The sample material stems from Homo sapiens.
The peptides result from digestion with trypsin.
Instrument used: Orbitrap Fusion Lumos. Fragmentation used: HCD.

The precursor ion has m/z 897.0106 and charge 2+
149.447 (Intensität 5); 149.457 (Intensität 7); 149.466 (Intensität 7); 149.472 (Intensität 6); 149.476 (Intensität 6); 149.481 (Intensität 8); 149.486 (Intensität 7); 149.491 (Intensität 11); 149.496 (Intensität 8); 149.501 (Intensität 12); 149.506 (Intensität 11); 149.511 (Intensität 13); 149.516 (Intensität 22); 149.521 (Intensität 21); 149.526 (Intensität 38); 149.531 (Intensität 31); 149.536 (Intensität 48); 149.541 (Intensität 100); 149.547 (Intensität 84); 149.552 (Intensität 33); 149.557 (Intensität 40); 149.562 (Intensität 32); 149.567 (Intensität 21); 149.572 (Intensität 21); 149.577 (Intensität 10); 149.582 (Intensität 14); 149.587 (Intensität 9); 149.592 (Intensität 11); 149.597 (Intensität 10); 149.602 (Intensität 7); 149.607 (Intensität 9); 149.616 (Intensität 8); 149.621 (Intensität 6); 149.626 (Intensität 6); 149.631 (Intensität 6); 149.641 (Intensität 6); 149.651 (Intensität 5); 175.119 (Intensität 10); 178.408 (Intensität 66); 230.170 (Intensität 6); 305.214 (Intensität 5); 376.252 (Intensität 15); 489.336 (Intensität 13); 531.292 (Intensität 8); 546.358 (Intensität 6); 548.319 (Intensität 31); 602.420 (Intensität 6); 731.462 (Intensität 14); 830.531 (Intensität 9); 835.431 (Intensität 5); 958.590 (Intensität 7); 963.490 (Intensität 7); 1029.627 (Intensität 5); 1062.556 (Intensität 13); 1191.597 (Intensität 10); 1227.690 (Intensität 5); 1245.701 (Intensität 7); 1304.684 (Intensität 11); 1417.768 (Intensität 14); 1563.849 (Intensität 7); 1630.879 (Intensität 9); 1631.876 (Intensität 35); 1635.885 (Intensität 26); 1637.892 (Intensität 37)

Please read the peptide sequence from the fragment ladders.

Precursor m/z 897.0106 at 2+ works out to 1792.007 Da neutral mass.

y ions, from the C-terminus, starting at water plus a proton (19.018):
y1 175.119: +156.101 = R
y? 548.319: +373.200 = residues not identified by this step
y? 835.431: +287.112 = perhaps T + W (order unknown)
y? 963.490: +128.059 = Q
y? 1062.556: +99.066 = V
y? 1191.597: +129.041 = E
y? 1304.684: +113.087 = L/I
y? 1417.768: +113.084 = L/I
Remaining mass between the last y ion and MH+: 375.25 = A with the terminal +304.21

Series: b; read from: N-terminus; start: a proton (1.007):
b1 376.252: +375.245 = A with the terminal +304.21
b2 489.336: +113.084 = L/I
b3 602.420: +113.084 = L/I
b4 731.462: +129.042 = E
b5 830.531: +99.069 = V
b6 958.590: +128.059 = Q
b7 1029.627: +71.037 = A
b9 1245.701: +216.074 = perhaps D + T, or E + S (order unknown)

That gives (tmtpro)-ALLEVQA<216.074><373.200>R; these steps do not settle the rest. Any L could be I.

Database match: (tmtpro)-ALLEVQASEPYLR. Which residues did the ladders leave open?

SE weighs 216.075, for the gap of 216.074.
PYL weighs 373.200, for the gap of 373.200.
Whole peptide: calculated 1792.006 Da, measured 1792.007.

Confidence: very high, 99%
Annotation: 548.319 = y4+, 376.252 = b1+, 1417.768 = y12+, 731.462 = b4+, 1062.556 = y9+, 489.336 = b2+, 1304.684 = y11+, 1191.597 = y10+, 175.119 = y1+, 830.531 = b5+, 531.292 = y4-NH3+, 1245.701 = b9+, 963.490 = y8+, 958.590 = b6+, 602.420 = b3+, 835.431 = y7+, 305.214 = cleaved tag, 1227.690 = b9-H2O+, 1029.627 = b7+